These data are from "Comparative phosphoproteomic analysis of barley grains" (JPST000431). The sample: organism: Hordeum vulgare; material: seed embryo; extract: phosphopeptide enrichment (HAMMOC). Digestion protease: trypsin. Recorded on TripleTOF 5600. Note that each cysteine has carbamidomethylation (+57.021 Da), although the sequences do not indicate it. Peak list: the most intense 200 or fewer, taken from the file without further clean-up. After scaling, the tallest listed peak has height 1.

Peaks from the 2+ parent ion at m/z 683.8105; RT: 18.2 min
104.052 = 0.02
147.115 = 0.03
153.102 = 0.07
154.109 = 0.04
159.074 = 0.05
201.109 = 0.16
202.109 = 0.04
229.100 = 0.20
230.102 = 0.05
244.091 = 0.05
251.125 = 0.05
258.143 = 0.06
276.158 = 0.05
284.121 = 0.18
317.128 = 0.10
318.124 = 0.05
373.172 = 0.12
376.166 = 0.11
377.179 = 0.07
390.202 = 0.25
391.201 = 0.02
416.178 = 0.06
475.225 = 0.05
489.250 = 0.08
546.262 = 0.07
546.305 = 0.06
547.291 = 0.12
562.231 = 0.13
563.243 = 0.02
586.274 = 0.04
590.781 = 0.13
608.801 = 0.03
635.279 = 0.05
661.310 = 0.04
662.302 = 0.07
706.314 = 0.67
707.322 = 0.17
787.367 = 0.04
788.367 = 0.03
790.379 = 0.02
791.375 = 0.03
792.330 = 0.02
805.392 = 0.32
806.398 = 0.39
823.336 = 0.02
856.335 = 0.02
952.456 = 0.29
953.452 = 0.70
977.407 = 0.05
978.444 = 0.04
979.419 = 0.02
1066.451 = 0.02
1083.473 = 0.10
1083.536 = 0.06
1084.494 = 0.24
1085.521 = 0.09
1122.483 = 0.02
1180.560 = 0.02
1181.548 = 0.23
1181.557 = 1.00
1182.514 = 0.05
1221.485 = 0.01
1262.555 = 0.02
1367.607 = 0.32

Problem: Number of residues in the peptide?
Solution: 12 residues in total.

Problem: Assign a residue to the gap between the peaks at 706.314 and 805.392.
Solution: The gap amounts to 99.078; the matching residue is valine (V) at residue mass 99.068.

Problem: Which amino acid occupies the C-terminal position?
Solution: Lysine (K).

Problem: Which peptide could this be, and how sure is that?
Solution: DAPMFVCGVNEK - near certain

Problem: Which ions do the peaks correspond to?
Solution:
104.052	immonium M
147.115	y1
159.074	a2
258.143	y2-18
276.158	y2
284.121	b3
317.128	int. VCG
373.172	y3-17
390.202	y3
562.231	b5
590.781	y10^2
661.310	b6
706.314	y6
707.322	y6 13C
787.367	y7-18
788.367	y7-18 13C
805.392	y7
952.456	y8
977.407	b9
1066.451	y9-17
1180.560	y10